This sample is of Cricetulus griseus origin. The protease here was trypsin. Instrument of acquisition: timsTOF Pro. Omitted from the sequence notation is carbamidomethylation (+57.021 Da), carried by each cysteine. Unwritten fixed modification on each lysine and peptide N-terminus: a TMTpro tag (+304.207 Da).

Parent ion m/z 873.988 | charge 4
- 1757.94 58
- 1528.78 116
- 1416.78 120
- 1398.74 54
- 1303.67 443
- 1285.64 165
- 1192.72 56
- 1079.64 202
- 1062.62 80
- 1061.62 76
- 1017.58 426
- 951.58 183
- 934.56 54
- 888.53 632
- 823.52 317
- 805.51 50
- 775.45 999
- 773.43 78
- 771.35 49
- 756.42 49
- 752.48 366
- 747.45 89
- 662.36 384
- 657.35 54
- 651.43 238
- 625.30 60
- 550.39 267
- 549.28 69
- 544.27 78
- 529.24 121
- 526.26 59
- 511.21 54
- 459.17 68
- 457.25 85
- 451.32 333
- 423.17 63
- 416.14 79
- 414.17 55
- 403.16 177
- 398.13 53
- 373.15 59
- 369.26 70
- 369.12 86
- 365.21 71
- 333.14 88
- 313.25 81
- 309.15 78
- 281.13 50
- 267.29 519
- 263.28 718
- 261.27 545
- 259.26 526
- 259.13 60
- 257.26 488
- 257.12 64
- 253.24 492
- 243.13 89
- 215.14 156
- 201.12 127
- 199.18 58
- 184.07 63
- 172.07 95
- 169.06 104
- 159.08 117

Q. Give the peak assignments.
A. y1 +K = 451.32; y2 +V = 550.39; y3 +T = 651.43; y4 +T = 752.48; y5 +A = 823.52; y6 +Q = 951.58; y7 +Q = 1079.64; y8 +I = 1192.72; b2 +DE = 549.28; b3 +L = 662.36; b4 +I = 775.45; b5 +L = 888.53; b6 +E = 1017.58; b9 +GND = 1303.67; b13 = 1757.94; y5-H2O = 805.51; y6-NH3 = 934.56; y7-H2O = 1061.62; y7-NH3 = 1062.62; b9-H2O = 1285.64; b10-H2O = 1398.74; b11-NH3 = 1528.78; a4 = 747.45; int(SA) = 159.08; int(TV) = 201.12; int(EL-CO) = 215.14; int(EL) = 243.13; int(QQ) = 257.12; int(EGND) = 416.14

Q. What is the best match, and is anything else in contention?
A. DELILEGNDIELVSNSAALIQQATTVK 0.99

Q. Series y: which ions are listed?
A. y1, y2, y3, y4, y5, y6, y7 and y8.

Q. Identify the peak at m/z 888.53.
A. The peak at m/z 888.53 comes from b5, that is, the first 5 residues (DELIL), charge 1+.

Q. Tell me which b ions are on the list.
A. b2, b3, b4, b5, b6, b9 and b13.

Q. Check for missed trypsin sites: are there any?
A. No.